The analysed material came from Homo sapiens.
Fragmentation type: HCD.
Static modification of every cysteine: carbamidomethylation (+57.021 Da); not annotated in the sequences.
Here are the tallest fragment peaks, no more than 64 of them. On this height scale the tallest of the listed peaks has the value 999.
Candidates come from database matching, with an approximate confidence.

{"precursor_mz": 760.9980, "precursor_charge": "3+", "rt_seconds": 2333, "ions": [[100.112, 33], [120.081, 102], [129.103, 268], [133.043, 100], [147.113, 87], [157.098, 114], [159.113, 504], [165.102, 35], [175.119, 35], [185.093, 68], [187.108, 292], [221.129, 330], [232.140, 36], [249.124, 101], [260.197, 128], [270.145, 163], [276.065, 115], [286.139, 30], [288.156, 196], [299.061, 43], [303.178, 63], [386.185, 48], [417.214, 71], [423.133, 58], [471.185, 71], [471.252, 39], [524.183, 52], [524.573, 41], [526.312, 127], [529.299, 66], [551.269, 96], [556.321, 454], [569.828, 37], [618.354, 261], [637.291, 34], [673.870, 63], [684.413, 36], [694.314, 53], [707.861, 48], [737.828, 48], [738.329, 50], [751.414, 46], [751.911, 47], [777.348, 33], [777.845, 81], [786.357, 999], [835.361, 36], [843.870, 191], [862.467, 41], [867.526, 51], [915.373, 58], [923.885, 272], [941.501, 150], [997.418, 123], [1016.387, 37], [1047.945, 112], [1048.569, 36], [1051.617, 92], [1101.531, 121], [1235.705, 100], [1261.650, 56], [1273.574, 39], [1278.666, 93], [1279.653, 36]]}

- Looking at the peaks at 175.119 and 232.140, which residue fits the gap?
  The gap is 57.021, which matches glycine (G), residue mass 57.021.

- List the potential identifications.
  SVTFCDPSNGDCPCKPGVAGR
Estimated confidence: confident

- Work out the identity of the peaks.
  786.357  y15(2+)
159.113  a2
556.321  y6
221.129  internal TF-CO
187.108  b2
923.885  y17(2+)
129.103  internal GV-CO
288.156  b3
843.870  y16(2+)
270.145  b3-H2O
941.501  y9
997.418  y18(2+)
1101.531  y10
276.065  internal CD
157.098  internal GV
1047.945  y19(2+)
120.081  Imm-F
249.124  internal TF
133.043  Imm-C(cam)
551.269  y10(2+)
777.845  y15-NH3(2+)
471.185  internal PSNGD
417.214  b4-H2O
185.093  internal PS
303.178  y3
915.373  y17-NH3(2+)
423.133  internal FCD
694.314  y13(2+)
524.183  internal TFCD
738.329  y14(2+) iso1
386.185  internal PCK
737.828  y14(2+)
471.252  y9(2+)
1273.574  y12
835.361  y16-NH3(2+)
232.140  y2
684.413  y7
175.119  y1
637.291  y12(2+)
777.348  y15-H2O(2+)

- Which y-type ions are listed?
  y1, y2, y3, y6, y7, y9, y10, y12, y13, y14, y15, y16, y17, y18 and y19.

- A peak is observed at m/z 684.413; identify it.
  The ion y7 gives the peak at m/z 684.413; it corresponds to the last 7 residues (KPGVAGR), charge 1+.

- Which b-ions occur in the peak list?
  b2 and b3.

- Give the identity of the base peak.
  The peak at m/z 786.357 is assigned to y15(2+), which represents the last 15 residues (PSNGDCPCKPGVAGR), charge 2+.